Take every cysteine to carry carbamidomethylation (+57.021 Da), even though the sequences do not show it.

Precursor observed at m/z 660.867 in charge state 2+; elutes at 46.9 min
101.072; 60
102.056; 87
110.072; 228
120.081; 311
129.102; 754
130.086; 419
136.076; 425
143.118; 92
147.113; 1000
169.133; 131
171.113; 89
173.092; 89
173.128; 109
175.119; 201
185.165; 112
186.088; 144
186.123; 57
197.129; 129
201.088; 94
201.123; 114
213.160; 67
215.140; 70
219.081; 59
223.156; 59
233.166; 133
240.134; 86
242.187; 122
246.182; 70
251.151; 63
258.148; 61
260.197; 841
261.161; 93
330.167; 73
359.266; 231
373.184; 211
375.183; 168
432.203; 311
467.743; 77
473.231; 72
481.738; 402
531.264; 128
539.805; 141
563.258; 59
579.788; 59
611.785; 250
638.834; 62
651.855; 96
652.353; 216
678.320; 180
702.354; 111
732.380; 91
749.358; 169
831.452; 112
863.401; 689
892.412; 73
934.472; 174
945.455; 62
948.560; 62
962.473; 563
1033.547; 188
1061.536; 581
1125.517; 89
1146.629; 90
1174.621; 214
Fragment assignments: 147.113 y1, 260.197 y2, 359.266 y3, 948.560 y9, 373.184 b3, 678.320 b6, 749.358 b7, 375.183 b7++, 863.401 b8, 432.203 b8++, 962.473 b9, 481.738 b9++, 1061.536 b10, 1174.621 b11, 129.102 y1-H2O, 130.086 y1-NH3, 242.187 y2-H2O, 934.472 a9, 1033.547 a10, 1146.629 a11, 652.353 parent-NH3++, 185.165 VL-CO internal, 186.088 AN internal, 213.160 VL internal, 120.081 imm F
Match: RTDSAFANVVLK
Probability: 99%
Not ruled out: n/a
Monoisotopic mass: 1319.7197 Da
Matched intensity: 66%
Cleavages seen: 7 of 11
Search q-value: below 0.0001
Precursor neutral mass: 1319.719 Da
Residues the ladder does not order: R1-D3, S4-F6

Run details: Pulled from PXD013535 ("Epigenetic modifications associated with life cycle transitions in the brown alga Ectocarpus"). The biological material was derived from Ectocarpus siliculosus. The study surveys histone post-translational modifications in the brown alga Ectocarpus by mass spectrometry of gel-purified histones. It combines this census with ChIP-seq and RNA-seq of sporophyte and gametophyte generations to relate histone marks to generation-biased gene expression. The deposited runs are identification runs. Conditions of this sample: strain: Ec32; material: histones from isolated nuclei; extract: acid-extracted histones, SDS-PAGE gel band, protease digest. Digestion protease: trypsin. Mass spectrometer: Q Exactive HF-X. Fragmentation method: HCD.